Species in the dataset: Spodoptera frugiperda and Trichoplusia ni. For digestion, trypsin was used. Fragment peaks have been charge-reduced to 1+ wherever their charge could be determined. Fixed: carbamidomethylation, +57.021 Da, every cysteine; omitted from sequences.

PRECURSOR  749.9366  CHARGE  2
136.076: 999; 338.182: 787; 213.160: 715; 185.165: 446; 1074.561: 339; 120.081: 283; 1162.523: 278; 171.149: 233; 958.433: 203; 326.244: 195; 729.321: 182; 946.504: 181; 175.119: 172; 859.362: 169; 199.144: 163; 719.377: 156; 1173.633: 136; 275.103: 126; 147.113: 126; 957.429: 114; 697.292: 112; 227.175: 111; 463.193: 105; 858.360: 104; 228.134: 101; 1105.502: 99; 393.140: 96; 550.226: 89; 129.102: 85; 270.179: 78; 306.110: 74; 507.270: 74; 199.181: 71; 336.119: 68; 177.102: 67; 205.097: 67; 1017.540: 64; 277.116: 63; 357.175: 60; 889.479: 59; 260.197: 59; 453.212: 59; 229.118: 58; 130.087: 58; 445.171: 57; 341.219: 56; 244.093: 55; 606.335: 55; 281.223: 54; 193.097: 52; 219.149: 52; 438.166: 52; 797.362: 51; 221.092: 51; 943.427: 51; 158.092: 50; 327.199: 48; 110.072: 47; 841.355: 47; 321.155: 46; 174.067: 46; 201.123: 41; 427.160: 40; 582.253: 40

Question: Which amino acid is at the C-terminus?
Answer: K, that is, lysine.

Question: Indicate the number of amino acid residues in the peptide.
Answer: 15 residues.

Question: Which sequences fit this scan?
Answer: VLIVGAGGLGCELLK (fairly confident, 85%)

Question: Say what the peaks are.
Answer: [(129.10, "y1-H2O"), (130.09, "y1-NH3"), (147.11, "y1"), (185.17, "a2"), (213.16, "b2"), (228.13, "int(VGA)"), (260.20, "y2"), (326.24, "b3"), (341.22, "int(IVGA)"), (719.38, "y6"), (889.48, "y8"), (946.50, "y9"), (1017.54, "y10"), (1074.56, "y11"), (1173.63, "y12")]